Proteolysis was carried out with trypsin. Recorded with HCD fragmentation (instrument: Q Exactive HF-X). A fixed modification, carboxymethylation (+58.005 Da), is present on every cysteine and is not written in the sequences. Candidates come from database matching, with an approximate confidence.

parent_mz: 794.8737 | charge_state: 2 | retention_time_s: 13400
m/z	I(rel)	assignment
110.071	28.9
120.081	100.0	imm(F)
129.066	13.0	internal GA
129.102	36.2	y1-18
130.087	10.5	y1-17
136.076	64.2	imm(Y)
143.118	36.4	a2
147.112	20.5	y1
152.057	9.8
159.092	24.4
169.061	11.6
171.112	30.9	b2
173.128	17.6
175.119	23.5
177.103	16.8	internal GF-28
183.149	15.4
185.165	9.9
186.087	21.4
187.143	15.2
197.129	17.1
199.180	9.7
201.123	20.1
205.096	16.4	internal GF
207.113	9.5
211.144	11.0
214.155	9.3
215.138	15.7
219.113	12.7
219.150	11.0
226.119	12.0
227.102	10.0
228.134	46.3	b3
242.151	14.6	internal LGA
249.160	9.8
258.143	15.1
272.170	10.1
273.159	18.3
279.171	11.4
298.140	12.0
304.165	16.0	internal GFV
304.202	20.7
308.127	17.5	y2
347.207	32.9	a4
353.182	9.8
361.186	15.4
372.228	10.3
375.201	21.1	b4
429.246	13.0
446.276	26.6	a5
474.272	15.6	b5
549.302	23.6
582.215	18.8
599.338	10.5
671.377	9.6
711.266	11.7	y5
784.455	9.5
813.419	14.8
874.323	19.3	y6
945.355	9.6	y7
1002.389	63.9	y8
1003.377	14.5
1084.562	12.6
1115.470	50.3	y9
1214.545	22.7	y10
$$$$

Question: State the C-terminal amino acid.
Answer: Lysine (K).

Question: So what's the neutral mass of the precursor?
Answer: Subtract 1.00728 from the m/z and multiply the result by 2: 1587.733 Da.

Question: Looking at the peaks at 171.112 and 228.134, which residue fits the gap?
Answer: Observed 57.022, residue mass 57.021, matched to glycine (G).

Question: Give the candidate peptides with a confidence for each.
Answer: GLGFVLGAYECICK (0.99)

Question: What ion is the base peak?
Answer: Peak at m/z 120.081, assigned imm(F): the immonium ion of phenylalanine.

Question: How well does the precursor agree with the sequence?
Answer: Calculation gives m/z 794.8729, hence an error of +1.0 ppm.

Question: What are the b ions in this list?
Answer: b2, b3, b4 and b5.

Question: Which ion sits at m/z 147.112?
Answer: The peak at m/z 147.112 belongs to y1, i.e. the last residue (K), charge 1+.